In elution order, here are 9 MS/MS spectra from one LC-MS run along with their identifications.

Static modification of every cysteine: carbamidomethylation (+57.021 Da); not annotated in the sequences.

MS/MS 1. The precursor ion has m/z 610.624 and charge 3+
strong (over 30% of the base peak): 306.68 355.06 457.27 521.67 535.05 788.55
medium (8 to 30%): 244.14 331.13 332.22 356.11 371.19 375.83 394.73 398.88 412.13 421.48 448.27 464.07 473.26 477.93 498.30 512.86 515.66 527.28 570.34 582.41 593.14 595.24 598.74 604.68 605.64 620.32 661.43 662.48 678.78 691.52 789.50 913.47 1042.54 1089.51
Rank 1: RFGHNEGDEPAFTQPK
Est. probability: 0.99
Other candidates: none in contention
Peak annotations: 244.14 y2, 306.68 b5++, 371.19 b6++, 394.73 y7++, 448.27 b8-H2O++, 457.27 b8++, 473.26 y4, 498.30 b4, 512.86 b9-H2O++, 521.67 b9++, 570.34 b10++, 595.24 b5-NH3, 604.68 p-H2O+++, 620.32 y5, 691.52 y6, 788.55 y7, 789.50 y7 iso1, 913.47 b8, 1042.54 b9, 1089.51 y10

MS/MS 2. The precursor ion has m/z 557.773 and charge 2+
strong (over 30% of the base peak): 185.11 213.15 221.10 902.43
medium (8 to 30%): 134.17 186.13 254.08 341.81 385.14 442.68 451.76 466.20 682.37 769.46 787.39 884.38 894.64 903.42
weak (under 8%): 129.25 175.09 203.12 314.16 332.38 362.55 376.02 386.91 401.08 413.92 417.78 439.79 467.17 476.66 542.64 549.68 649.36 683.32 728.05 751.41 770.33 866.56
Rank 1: VLPRPDSESD
Est. probability: 0.90
Other candidates: none in contention
Peak annotations: 134.17 y1, 185.11 a2, 203.12 y2-H2O, 213.15 b2, 221.10 y2, 442.68 y8-H2O++, 451.76 y8++, 466.20 b4, 467.17 b4 iso1, 649.36 y6, 787.39 y7-H2O, 866.56 a8, 884.38 y8-H2O, 894.64 b8, 902.43 y8, 903.42 y8 iso1

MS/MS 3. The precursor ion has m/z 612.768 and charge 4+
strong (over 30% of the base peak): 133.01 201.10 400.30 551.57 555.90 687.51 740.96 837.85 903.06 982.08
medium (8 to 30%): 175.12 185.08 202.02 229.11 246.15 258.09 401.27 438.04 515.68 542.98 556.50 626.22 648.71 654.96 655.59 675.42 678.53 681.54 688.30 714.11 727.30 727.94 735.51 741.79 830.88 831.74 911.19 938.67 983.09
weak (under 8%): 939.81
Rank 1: DICPSAMGYHNQGHDSYDPKR
Est. probability: 0.99
Other candidates: none in contention
Peak annotations: 175.12 y1, 201.10 a2, 229.11 b2, 258.09 y4++, 400.30 y3, 401.27 y3 iso1, 626.22 b6-H2O or y16+++, 678.53 y5, 687.51 y18+++ or b12++, 727.30 y12++, 740.96 y19+++, 837.85 y14++, 903.06 y15++, 938.67 y16++, 982.08 y17++

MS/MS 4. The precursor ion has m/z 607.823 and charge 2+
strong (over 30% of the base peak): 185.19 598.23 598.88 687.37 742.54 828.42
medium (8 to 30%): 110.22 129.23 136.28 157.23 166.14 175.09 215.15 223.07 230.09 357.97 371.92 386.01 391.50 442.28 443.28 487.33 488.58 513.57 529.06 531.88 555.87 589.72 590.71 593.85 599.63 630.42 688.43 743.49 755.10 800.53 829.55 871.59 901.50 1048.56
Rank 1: LAETLGTPQER
Est. probability: 0.99
Other candidates: none in contention
Peak annotations: 157.23 a2, 175.09 y1, 185.19 b2, 529.06 y4, 598.88 p-H2O++, 630.42 y5, 687.37 y6, 688.43 y6 iso1, 800.53 y7, 901.50 y8

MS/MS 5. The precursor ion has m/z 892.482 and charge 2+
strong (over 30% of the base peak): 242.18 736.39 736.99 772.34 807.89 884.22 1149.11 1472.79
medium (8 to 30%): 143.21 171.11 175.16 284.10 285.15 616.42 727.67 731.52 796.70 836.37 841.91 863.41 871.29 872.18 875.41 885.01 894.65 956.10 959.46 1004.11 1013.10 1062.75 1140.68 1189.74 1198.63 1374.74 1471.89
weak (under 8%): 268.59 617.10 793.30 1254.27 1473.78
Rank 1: AVAAPGETKIDDELAKR
Est. probability: 0.99
Other candidates: none in contention
Peak annotations: 143.21 a2, 171.11 b2, 175.16 y1, 242.18 b3, 285.15 a4 or y2-H2O, 616.42 y5, 727.67 y13-H2O++, 731.52 y6, 736.39 y13++, 772.34 y14++, 807.89 y15++, 959.46 y8, 1140.68 a12, 1374.74 y12, 1471.89 y13

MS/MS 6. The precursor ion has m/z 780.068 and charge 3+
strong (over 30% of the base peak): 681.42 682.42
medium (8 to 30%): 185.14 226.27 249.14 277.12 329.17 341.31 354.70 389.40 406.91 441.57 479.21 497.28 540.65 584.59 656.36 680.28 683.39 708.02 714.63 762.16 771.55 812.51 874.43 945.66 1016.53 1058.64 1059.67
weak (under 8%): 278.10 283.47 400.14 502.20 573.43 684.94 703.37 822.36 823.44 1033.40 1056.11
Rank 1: YITDVPKPAEGAGGGLMPSPAPGR
Est. probability: 0.90
Other candidates: none in contention
Peak annotations: 249.14 a2 or y5++, 277.12 b2, 329.17 y3, 341.31 y7++, 400.14 y4, 406.91 y8++, 479.21 y5-H2O, 497.28 y5, 584.59 y13++, 681.42 y7, 682.42 y7 iso1, 812.51 y8, 874.43 y19++

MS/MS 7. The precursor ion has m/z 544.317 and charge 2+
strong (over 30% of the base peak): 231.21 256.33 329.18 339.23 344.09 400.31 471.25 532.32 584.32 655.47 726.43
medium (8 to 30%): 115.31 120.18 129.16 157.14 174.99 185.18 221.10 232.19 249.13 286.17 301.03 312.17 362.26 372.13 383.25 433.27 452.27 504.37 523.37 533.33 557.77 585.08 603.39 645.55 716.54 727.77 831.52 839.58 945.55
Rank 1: FTLAALAAPGR
Est. probability: 0.99
Other candidates: none in contention
Peak annotations: 157.14 y1-H2O, 174.99 y1, 221.10 a2, 231.21 b2-H2O, 232.19 y2, 249.13 b2, 312.17 y3-NH3, 329.18 y3, 362.26 b3, 383.25 y4-NH3, 400.31 y4, 433.27 b4, 471.25 y5, 504.37 b5, 584.32 y6, 655.47 y7, 726.43 y8, 839.58 y9

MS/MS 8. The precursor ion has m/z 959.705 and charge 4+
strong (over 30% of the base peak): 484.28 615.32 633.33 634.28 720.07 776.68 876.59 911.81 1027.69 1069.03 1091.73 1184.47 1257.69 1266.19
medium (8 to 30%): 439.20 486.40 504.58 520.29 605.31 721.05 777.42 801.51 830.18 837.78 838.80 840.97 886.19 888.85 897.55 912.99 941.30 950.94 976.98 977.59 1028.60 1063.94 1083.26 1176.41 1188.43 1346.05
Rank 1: IFESGVPVFGICYGQQTMAAQLGGEVEGGHHAEFGR
Est. probability: 0.90
Other candidates: none in contention
Peak annotations: 484.28 y9++, 605.31 a6, 615.32 b6-H2O, 633.33 b6, 720.07 y14++, 776.68 y15++, 801.51 a8, 897.55 y25+++, 911.81 y18++, 976.98 y19++, 1027.69 y20++, 1091.73 y21++, 1184.47 y23++, 1346.05 y25++

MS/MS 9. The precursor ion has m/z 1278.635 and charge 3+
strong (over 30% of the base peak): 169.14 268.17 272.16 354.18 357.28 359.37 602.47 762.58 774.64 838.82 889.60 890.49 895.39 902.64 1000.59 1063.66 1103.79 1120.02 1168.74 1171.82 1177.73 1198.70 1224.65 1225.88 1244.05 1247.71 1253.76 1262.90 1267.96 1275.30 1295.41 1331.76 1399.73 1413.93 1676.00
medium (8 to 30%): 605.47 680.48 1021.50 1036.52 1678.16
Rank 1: LMRQDGEAVDGLLGDASSETLPAVIASTFDGDTAALAR
Est. probability: 0.90
Other candidates: none in contention
Peak annotations: 359.37 y3, 602.47 y6, 774.64 y8, 838.82 y17++, 889.60 y9, 1000.59 b9, 1036.52 y10, 1224.65 y12, 1275.30 y26++, 1331.76 y27++, 1399.73 b28++, 1676.00 y17

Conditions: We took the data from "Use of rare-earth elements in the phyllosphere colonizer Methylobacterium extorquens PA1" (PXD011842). The sample was taken from Methylorubrum extorquens PA1. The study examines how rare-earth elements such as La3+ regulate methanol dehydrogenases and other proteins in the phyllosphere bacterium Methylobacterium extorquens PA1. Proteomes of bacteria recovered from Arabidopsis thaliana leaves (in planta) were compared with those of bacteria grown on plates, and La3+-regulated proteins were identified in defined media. Sample conditions: strain: PA1; material: bacterial cells. Proteins were cut into peptides with trypsin. Setup: Orbitrap Fusion, HCD. MS2 resolution: low (0.5 m/z tolerance).